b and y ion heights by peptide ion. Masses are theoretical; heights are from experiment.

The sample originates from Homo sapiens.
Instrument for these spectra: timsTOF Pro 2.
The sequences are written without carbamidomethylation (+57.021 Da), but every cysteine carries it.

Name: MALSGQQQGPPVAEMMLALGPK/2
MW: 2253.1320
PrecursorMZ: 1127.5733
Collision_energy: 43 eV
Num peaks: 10
316.169 35 b3
485.308 59 y5
588.281 86 b6
598.392 75 y6
716.340 84 b7
729.433 63 y7
844.398 29 b8
901.420 100 b9
1353.727 36 y13
1410.748 68 y14

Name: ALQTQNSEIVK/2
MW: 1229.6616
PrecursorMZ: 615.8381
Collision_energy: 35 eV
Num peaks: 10
246.181 100 y2
359.265 71 y3
414.235 59 b4
488.308 37 y4
575.340 68 y5
689.383 21 y6
817.441 45 y7
918.489 58 y8
1046.548 26 y9
1084.563 20 b10

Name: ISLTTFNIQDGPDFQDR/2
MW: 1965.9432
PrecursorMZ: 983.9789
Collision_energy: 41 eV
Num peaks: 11
418.204 46 y3
516.303 69 b5
663.371 58 b6
777.353 100 y6
834.374 33 y7
890.498 22 b8
949.401 48 y8
1077.460 60 y9
1190.544 62 y10
1402.685 75 b13
1552.703 46 y13

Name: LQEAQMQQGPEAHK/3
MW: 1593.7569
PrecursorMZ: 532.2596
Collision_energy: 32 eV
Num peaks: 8
284.172 50 y2
355.209 71 y3
442.230 100 b4
484.251 27 y4
581.304 30 y5
612.793 63 y11²⁺
638.326 56 y6
766.384 44 y7

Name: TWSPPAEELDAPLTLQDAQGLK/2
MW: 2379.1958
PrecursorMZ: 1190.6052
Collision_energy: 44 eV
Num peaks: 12
317.218 36 y3
375.166 100 b3
631.341 68 y6
759.400 59 y7
769.352 81 b7
898.394 26 b8
1086.615 84 y10
1183.668 26 y11
1197.542 62 b11
1369.732 70 y13
1407.679 57 b13
1611.859 35 y15

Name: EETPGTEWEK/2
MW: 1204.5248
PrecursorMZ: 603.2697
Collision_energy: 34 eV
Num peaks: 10
259.092 48 b2
360.140 65 b3
457.193 39 b4
462.235 41 y3
591.277 33 y4
692.325 57 y5
749.346 100 y6
846.399 75 y7
947.447 12 y8
1076.490 44 y9

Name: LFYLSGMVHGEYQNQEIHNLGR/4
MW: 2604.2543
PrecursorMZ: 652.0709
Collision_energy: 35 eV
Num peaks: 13
298.667 80 y5²⁺
459.267 62 y4
483.759 100 y8²⁺
540.781 62 y9²⁺
553.279 36 b10²⁺
596.326 35 y5
709.410 67 y6
838.453 45 y7
847.903 48 y14²⁺
966.512 8 y8
991.469 47 y17²⁺
1080.554 66 y9
1208.613 57 y10

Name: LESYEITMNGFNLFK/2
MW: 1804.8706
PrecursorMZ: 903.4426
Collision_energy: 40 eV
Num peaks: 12
521.308 63 y4
622.272 80 b5
668.377 100 y5
725.398 30 y6
735.356 68 b6
836.404 12 b7
839.441 25 y7
967.444 9 b8
970.482 53 y8
1071.529 24 y9
1184.613 17 y10
1476.719 9 y12

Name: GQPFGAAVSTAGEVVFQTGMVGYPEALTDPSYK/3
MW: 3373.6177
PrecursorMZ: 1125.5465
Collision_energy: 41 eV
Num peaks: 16
494.261 19 y4
558.267 40 b6
560.780 22 y10²⁺
642.311 45 y11²⁺
710.336 9 y6
728.373 22 b8
815.405 53 b9
894.457 31 y8
928.940 63 y17²⁺
1002.475 40 y18²⁺
1023.499 8 y9
1120.552 100 y10
1173.553 49 b13
1283.615 26 y11
1340.637 8 y12
1570.746 35 y14

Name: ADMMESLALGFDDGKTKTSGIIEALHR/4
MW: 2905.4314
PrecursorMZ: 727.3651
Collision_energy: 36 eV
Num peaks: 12
426.259 34 y7²⁺
498.285 27 y9²⁺
578.195 100 b5
625.342 78 y5
663.380 33 y12²⁺
738.426 46 y6
851.510 46 y7
1019.454 37 b10
1028.472 79 b20²⁺
1085.014 76 b21²⁺
1141.556 35 b22²⁺
1206.077 24 b23²⁺

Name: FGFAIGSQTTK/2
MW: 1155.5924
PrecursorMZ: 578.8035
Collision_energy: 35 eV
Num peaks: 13
248.160 17 y2
349.208 12 y3
352.166 28 b3
423.203 34 b4
477.267 22 y4
536.287 7 b5
564.299 28 y5
621.320 100 y6
734.404 90 y7
805.441 88 y8
952.510 15 y9
1009.531 12 y10
1010.494 16 b10

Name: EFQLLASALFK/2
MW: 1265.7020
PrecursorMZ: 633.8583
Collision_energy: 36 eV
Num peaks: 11
405.177 43 b3
407.265 46 y3
478.302 41 y4
518.261 34 b4
565.334 12 y5
636.372 100 y6
702.382 41 b6
749.456 21 y7
862.540 33 y8
973.535 33 b9
990.598 15 y9